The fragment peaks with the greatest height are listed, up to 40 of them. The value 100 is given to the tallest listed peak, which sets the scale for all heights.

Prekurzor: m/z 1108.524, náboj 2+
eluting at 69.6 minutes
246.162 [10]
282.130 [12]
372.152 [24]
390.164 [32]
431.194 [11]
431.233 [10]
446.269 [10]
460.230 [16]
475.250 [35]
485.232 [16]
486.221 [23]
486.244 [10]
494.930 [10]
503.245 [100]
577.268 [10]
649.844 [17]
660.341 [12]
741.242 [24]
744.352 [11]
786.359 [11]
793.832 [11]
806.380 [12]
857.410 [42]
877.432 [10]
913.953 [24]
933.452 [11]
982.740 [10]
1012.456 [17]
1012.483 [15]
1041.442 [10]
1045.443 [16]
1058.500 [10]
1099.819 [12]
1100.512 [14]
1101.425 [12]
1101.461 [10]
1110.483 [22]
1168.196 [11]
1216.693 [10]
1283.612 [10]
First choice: SSSQIPEGFGLTSGGSN(deam)YSLAR
P(correct): 75%
Precursor neutral mass: 2215.033 Da
Assignments:
b4-H2O 372.15
b4 390.16
int. PEGF 431.19
y4 446.27
a5 475.25
b5-H2O 485.23
b5-NH3 486.22
b5 503.25
y15++ 744.35
b8 786.36
y17++ 857.41
y18++ 913.95
y10 1012.46
y20-H2O++ 1012.48
y13 1283.61

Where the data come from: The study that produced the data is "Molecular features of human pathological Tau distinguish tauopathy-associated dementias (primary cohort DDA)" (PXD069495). Source organism: Homo sapiens. Experimental condition: material: cerebral cortex; clinical group: chronic traumatic encephalopathy; extract: sarkosyl-insoluble fraction. Proteins were digested with trypsin. Instrument of acquisition: timsTOF Pro.